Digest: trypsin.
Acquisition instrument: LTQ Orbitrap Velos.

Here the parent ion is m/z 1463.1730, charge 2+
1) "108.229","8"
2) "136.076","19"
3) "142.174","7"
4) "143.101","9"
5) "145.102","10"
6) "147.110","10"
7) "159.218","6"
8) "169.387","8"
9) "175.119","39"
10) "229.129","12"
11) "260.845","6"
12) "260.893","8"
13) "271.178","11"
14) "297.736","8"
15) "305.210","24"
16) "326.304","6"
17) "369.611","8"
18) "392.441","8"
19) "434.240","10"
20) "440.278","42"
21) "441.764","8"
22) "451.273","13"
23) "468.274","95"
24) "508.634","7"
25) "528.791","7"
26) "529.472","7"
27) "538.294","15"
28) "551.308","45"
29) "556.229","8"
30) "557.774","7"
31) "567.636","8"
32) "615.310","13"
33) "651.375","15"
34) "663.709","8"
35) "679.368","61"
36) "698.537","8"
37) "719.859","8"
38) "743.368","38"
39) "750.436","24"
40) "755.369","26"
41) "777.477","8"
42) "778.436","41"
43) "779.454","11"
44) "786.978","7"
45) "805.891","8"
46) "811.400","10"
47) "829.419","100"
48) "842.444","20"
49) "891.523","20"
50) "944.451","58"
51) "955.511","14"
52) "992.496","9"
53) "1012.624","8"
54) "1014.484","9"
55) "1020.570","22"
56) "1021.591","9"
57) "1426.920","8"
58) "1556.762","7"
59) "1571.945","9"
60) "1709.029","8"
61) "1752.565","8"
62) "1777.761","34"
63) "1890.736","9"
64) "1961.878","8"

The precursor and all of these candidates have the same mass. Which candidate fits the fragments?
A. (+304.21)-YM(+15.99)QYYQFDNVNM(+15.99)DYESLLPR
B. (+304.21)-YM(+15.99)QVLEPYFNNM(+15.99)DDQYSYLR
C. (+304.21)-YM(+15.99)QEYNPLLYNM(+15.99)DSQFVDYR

B. Totals of matched b and y ions: 5 for A, 10 for B and 4 for C.

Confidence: secure
Peak annotations:
y6 829.42
b1 468.27
b3-CH4SO 679.37
y7 944.45
b2-CH4SO 551.31
a1 440.28
b4-CH4SO 778.44
y1 175.12
b3 743.37
intact tag 305.21
b6-CH4SO 1020.57
b5-CH4SO 891.52
b4 842.44
Imm-Y 136.08
y4 538.29
b5 955.51
b2 615.31
y3 451.27
y2-NH3 271.18
y3-NH3 434.24
y6-H2O 811.40